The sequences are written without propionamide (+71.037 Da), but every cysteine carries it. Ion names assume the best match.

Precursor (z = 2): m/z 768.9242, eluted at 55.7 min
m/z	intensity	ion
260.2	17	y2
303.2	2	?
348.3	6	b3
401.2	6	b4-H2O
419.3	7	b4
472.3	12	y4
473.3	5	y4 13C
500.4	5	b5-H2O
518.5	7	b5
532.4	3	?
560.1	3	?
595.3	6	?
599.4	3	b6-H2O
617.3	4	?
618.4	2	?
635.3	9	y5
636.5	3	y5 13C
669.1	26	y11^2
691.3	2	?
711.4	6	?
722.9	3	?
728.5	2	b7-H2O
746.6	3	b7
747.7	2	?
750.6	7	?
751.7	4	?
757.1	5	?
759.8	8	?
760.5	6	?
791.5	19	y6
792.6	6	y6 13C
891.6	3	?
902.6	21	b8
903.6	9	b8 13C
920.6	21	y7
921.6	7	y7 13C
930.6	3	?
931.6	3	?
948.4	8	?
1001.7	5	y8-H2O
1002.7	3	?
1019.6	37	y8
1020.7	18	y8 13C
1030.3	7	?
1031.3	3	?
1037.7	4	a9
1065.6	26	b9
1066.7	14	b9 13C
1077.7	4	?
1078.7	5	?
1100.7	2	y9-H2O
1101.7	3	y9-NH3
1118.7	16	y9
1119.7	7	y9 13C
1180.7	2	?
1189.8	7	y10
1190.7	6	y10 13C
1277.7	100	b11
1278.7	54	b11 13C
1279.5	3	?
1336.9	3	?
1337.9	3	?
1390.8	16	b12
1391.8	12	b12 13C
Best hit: SLFAVVERYPDLK (prob. 99%)
Formula: C72H113N17O20 | Mass error: -0.6 ppm | Explained intensity: 82% | Cleavages seen: 10 of 12 | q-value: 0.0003 | Observed mass: 1535.834 Da | Order not shown by the fragments: S1-L2, P10-D11

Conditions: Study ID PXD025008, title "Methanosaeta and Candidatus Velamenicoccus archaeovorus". Sample details: run type: fraction series; organism: Methanosaeta and Candidatus Velamenicoccus archaeovorus (enrichment culture); material: cells; medium: methanogenic medium with limonene as carbon source; fraction: gel slice 10. Proteins were proteolysed with trypsin. The peptide ions were fragmented by CID; the mass spectrometer was LTQ Orbitrap Velos. The fragment scans are low resolution (about ±0.5 m/z).